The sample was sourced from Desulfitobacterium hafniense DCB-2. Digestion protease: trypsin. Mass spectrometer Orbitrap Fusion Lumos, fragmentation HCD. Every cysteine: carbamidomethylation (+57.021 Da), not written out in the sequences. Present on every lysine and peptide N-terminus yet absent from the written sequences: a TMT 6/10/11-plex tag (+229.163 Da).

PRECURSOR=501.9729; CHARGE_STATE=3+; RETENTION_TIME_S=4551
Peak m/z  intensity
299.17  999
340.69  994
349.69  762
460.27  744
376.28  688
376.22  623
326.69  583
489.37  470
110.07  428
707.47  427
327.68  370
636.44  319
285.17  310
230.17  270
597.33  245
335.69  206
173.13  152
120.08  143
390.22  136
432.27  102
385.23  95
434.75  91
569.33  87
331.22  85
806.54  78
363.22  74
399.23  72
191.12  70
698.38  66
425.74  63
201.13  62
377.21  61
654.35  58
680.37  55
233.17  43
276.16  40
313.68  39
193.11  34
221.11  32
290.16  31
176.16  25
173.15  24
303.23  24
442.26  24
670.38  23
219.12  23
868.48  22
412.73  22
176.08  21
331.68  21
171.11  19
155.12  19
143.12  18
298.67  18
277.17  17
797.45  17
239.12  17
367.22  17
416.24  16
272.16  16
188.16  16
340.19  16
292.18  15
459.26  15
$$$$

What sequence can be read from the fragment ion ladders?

At charge 3+, a precursor m/z of 501.9729 gives a neutral mass of 1502.897 Da.

y series | from C-terminus | start H2O + H+ (19.018):
y1 376.28: +357.26 = K(+229.16)
y2 489.37: +113.09 = L/I
y3 636.44: +147.07 = F
y4 707.47: +71.03 = A
y5 806.54: +99.07 = V
What is left from the last y ion to MH+: 697.36 = an unresolved gap

b ions read from the N-terminal end; the starting point is a proton (1.007):
b1 331.22: +330.21 = T with the terminal +229.16
b2 460.27: +129.05 = E
b3 597.33: +137.06 = H
b4 698.38: +101.05 = T
b5 797.45: +99.07 = V
b6 868.48: +71.03 = A
Delta mass, final b ion to full peptide (MH+ minus water): 617.41 = an unresolved gap

Peptide: TEHTVAFLK | calculated mass: 1502.886 Da. Note that the steps do not separate L from I.

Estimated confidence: 99%
Identified fragments:
ion	m/z
y1	376.28
y2	489.37
y3	636.44
y4	707.47
y5	806.54
b1	331.22
b2	460.27
b3	597.33
b3++	299.17
b4	698.38
b4++	349.69
b5	797.45
b5++	399.23
b6	868.48
b6++	434.75
b2-H2O	442.26
b3-H2O++	290.16
b4-H2O	680.37
b4-H2O++	340.69
b5-H2O++	390.22
b6-H2O++	425.74
a1	303.23
a2	432.27
a3	569.33
a4	670.38
internal VA-CO	143.12
internal VA	171.11
internal TV-CO	173.13
internal AF-CO	191.12
internal TV	201.13
internal AF	219.12
internal HT-H2O	221.11
internal HT	239.12
internal TVA	272.16
immonium H	110.07
immonium F	120.08
intact tag	230.17